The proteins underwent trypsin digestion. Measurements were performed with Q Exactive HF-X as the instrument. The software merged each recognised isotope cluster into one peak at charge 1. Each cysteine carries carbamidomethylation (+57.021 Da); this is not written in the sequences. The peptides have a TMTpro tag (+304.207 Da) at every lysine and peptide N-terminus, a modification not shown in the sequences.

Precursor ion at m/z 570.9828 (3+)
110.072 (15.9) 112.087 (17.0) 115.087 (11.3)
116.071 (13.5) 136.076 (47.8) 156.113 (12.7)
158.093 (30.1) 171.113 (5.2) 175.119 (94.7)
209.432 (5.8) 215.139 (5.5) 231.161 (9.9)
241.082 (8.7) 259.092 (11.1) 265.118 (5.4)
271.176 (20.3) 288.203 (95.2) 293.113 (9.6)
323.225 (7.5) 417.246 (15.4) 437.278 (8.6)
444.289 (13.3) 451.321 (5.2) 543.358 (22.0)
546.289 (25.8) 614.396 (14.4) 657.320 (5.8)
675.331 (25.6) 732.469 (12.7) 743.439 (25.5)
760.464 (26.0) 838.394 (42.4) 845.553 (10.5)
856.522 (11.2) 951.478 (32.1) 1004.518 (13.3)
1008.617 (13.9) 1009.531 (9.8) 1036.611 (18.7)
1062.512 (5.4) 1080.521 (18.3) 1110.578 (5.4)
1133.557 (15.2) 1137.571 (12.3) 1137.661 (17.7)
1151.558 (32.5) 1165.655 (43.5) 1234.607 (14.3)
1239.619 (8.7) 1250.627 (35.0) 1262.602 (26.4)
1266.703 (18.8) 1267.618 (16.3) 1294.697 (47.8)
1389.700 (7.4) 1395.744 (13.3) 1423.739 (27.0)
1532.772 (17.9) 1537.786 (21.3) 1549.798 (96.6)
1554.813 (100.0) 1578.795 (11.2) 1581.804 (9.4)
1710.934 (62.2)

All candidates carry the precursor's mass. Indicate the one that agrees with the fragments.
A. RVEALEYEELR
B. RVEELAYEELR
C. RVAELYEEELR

The answer is RVAELYEEELR, option C.

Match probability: 99%
Matched peaks:
m/z 175.119: y(1)
m/z 288.203: y(2)
m/z 417.246: y(3)
m/z 546.289: y(4)
m/z 675.331: y(5)
m/z 838.394: y(6)
m/z 951.478: y(7)
m/z 1080.521: y(8)
m/z 1151.558: y(9)
m/z 1250.627: y(10)
m/z 231.161: b(1)^2
m/z 760.464: b(4)
m/z 437.278: b(5)^2
m/z 1036.611: b(6)
m/z 1165.655: b(7)
m/z 1294.697: b(8)
m/z 1423.739: b(9)
m/z 158.093: y(1)-17
m/z 271.176: y(2)-17
m/z 657.320: y(5)-18
m/z 1062.512: y(8)-18
m/z 1133.557: y(9)-18
m/z 543.358: b(2)-17
m/z 614.396: b(3)-17
m/z 743.439: b(4)-17
m/z 856.522: b(5)-17
m/z 732.469: a(4)
m/z 1008.617: a(6)
m/z 1137.661: a(7)
m/z 1266.703: a(8)
m/z 1395.744: a(9)
m/z 1710.934: parent
m/z 171.113: VA internal
m/z 241.082: EE-18 internal
m/z 259.092: EE internal
m/z 265.118: YE-28 internal
m/z 293.113: YE internal
m/z 112.087: immonium R-17
m/z 136.076: immonium Y